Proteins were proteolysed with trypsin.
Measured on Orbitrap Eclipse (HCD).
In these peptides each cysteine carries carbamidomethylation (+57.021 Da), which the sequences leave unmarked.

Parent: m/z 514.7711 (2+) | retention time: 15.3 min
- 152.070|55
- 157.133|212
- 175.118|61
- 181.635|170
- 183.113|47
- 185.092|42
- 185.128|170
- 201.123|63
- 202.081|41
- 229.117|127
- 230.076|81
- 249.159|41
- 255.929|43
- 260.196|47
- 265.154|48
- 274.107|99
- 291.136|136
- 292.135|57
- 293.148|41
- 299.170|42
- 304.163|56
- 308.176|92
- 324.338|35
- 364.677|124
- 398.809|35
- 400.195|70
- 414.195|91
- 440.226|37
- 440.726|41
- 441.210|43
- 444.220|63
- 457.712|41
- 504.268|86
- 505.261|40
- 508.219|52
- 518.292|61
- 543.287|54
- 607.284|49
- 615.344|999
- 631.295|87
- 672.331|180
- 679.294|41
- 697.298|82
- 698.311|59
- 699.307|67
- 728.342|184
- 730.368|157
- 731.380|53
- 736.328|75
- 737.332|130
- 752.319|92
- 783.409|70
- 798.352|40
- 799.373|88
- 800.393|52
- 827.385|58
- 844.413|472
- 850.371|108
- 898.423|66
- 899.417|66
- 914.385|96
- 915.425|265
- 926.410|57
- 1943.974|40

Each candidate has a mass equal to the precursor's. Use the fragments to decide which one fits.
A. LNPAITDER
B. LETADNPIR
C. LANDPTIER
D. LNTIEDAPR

The answer is C, LANDPTIER.

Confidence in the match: near certain, 99%
Annotation: [(157.133, "a2"), (175.118, "y1"), (185.128, "b2"), (299.170, "b3"), (304.163, "y2"), (308.176, "y5(2+)"), (414.195, "b4"), (518.292, "y4"), (615.344, "y5"), (730.368, "y6"), (827.385, "y7-NH3"), (844.413, "y7"), (898.423, "y8-NH3")]